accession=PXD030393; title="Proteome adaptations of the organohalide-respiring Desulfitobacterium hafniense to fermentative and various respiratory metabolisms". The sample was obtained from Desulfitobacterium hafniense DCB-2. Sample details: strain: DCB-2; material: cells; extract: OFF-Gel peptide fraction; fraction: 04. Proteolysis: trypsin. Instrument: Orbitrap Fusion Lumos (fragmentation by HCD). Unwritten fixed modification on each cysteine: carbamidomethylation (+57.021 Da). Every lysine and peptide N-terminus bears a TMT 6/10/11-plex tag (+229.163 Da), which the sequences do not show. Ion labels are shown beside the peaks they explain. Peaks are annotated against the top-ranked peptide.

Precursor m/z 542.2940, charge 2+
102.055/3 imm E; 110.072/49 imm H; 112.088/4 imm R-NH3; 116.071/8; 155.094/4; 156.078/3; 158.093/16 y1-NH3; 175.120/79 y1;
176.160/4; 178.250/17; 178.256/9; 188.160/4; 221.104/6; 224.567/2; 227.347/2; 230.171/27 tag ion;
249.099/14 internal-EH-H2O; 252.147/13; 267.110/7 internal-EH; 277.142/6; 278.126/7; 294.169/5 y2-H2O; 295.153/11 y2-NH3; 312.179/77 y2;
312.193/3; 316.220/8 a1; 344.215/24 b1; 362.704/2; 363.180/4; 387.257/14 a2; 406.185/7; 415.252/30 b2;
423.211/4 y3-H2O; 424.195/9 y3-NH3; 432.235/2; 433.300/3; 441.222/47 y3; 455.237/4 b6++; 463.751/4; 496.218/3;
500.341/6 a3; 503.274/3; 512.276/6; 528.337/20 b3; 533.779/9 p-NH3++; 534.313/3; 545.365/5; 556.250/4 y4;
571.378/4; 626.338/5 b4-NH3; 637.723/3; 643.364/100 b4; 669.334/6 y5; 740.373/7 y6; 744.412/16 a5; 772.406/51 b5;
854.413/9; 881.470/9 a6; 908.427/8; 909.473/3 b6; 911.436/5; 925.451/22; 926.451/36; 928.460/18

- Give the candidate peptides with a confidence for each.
  NAIDEHR (prob. 0.99)